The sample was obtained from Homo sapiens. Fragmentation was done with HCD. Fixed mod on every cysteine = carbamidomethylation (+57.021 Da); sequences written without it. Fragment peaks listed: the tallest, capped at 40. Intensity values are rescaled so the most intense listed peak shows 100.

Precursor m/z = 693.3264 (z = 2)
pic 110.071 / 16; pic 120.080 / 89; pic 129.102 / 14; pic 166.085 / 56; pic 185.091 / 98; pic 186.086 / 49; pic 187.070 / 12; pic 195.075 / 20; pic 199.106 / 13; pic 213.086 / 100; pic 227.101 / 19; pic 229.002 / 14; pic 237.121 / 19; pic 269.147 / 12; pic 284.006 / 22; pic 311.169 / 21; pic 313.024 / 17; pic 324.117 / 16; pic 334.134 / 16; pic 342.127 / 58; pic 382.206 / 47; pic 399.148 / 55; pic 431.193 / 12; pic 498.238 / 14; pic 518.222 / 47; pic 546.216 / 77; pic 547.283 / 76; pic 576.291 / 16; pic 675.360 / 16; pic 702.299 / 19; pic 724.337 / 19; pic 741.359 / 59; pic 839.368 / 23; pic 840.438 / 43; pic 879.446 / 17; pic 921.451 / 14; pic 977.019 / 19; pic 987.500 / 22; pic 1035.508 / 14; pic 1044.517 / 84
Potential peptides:
- DPEGFVGHPVNAF (99%)
Modified residues: none | Formula: C64H88N16O19 | Precursor error: -2.1 ppm | Cleavages seen: 9 of 12 | Protein: Prolyl 4-hydroxylase subunit alpha-1 (P4HA1, P13674) | Position in protein: 73-85 | Precursor neutral mass: 1384.638 Da | Residues whose order the peaks leave open: D1-P2, P9-N11
What each peak is: 166.085 y1+, 237.121 y2+, 547.283 y5+, 741.359 y7+, 840.438 y8+, 987.500 y9+, 1044.517 y10+, 213.086 b2+, 342.127 b3+, 399.148 b4+, 546.216 b5+, 702.299 b7+, 839.368 b8+, 334.134 y3-NH3+, 724.337 y7-NH3+, 195.075 b2-H2O+, 324.117 b3-H2O+, 185.091 a2+, 518.222 a5+, 186.086 int NA, 187.070 int EG, 199.106 int PE-CO, 227.101 int PE, 311.169 int PVN, 382.206 int PVNA, 431.193 int PEGF, 110.071 H immonium, 120.080 F immonium